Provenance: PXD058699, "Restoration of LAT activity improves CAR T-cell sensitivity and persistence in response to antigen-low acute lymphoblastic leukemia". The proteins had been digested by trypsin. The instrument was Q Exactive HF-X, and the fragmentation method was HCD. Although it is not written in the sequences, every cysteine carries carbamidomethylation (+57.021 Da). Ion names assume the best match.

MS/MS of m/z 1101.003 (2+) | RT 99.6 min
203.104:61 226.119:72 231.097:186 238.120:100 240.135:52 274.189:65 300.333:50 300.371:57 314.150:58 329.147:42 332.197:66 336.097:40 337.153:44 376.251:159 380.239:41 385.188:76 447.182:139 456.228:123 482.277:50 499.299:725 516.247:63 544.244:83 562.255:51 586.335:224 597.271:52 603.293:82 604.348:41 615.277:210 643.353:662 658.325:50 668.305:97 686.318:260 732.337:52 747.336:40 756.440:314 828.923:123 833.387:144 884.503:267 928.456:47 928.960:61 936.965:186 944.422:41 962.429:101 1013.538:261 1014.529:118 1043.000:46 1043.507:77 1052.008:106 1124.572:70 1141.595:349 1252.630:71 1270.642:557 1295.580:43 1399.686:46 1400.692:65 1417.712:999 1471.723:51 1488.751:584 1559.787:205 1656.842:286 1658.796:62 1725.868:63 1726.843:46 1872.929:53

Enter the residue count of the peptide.
19 residues in total.

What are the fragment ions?
y2 +VR	274.19
y4 +PQ	499.30
y5 +S	586.34
y6 +G	643.35
y7 +L	756.44
y8 +Q	884.50
y9 +E	1013.54
y10 +Q	1141.60
y11 +E	1270.64
y12 +F	1417.71
y13 +A	1488.75
y14 +A	1559.79
y15 +P	1656.84
y15 2+	828.92
b2 +TE	231.10
y4-NH3	482.28
y10-NH3	1124.57
y11-H2O	1252.63
y12-NH3	1400.69
y13-NH3	1471.72
y16-H3PO4	1725.87
y17-H3PO4	1872.93
y17-H3PO4 2+	936.97
b5-H3PO4	544.24
b6-H3PO4	615.28
b7-H3PO4	686.32
b8-H3PO4	833.39
b9-H3PO4	962.43
a2	203.10
prec-H3PO4 2+	1052.01
int(PQ)	226.12
int(PAA)	240.14
int(S[Phospho]PA)	336.10
int(PAAFE)	516.25

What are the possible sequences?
{"TEFS[Phospho]PAAFEQEQLGSPQVR": "99%"}

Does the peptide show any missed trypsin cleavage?
None were missed.

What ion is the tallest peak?
Peak m/z 1417.712 -> y12: the last 12 residues (FEQEQLGSPQVR), charge 1+.

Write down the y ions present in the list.
y2, y4, y5, y6, y7, y8, y9, y10, y11, y12, y13, y14 and y15.